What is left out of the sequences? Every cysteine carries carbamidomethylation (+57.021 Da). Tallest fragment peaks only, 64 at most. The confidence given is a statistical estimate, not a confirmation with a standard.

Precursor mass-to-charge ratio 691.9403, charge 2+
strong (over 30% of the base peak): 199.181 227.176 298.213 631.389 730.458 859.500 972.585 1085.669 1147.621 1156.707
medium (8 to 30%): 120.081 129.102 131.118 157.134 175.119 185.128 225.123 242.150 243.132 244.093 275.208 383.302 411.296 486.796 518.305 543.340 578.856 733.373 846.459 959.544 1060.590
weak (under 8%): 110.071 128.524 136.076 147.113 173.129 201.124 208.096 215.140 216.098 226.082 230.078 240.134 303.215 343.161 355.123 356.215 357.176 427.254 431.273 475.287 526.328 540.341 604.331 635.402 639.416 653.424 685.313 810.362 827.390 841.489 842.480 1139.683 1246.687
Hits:
1. LIALLEVLSQKR: 99%
Modified residues: none; Precursor mass error: +0.3 ppm; Share of listed intensity explained: 75%; Cleavages seen: 11 of 11; Order not fixed by the main ion series: none
Assignments: 157.134: internal-IA-CO, 173.129: internal-LS-CO, 175.119: y1, 185.128: internal-IA, 199.181: a2, 201.124: internal-LS, 215.140: internal-LE-CO, 216.098: internal-SQ, 225.123: internal-LE-H2O, 227.176: b2, 243.132: internal-LE, 298.213: b3, 303.215: y2, 383.302: a4, 411.296: b4, 427.254: internal-ALLE, 431.273: y3, 486.796: y8²⁺, 518.305: y4, 543.340: y9²⁺, 578.856: y10²⁺, 631.389: y5, 635.402: y11²⁺, 653.424: b6, 730.458: y6, 841.489: y7-H2O, 842.480: y7-NH3, 859.500: y7, 972.585: y8, 1085.669: y9, 1139.683: y10-NH3, 1156.707: y10

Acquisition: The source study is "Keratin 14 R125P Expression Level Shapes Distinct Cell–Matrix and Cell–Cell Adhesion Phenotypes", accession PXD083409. Organism(s): Homo sapiens. Recorded for this sample: material: integrin adhesion complexes from keratinocytes; time: 72 h culture; extract: DTBP-crosslinked integrin adhesion complex isolation, in-gel trypsin digestion. Proteolysis was carried out with trypsin. The instrument in this experiment was Q Exactive HF.